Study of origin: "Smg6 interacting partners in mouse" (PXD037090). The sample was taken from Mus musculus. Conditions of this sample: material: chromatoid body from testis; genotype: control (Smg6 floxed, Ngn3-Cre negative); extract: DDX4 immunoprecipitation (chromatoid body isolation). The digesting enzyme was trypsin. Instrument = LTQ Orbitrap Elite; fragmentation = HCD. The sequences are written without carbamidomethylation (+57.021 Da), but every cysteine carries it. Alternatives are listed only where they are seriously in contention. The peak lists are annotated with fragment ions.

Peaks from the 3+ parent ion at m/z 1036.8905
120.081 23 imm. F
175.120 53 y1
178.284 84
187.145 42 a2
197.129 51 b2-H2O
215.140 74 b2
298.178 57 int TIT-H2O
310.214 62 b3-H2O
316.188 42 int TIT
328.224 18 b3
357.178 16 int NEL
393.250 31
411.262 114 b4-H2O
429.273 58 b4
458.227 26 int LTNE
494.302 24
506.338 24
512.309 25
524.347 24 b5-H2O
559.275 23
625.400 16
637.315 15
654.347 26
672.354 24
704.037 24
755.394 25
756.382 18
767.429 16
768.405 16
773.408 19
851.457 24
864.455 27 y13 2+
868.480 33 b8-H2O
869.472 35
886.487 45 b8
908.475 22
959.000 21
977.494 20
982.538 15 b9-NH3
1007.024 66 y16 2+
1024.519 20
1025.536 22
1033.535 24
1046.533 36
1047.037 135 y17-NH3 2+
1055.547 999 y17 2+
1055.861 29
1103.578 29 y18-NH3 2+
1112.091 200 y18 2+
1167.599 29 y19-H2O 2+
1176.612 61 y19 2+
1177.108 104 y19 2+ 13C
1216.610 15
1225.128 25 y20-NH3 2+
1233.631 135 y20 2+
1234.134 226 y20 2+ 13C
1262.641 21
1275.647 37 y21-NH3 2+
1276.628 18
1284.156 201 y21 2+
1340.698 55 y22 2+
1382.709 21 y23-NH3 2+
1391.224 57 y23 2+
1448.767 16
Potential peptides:
#1 ITITLTNELPPTSPTCLQFYNIIFRR (prob. 0.90)
Modifications: only the fixed ones | Elemental formula: C142H226N36O40S | Share of listed intensity explained: 81% | Bonds covered: 11 of 25 | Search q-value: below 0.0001 | From protein: Piwi-like protein 1 (Piwil1, Q9JMB7) | Location: 194-219 | Order not fixed by the main ion series: I1-T2, P11-S13, P14-R25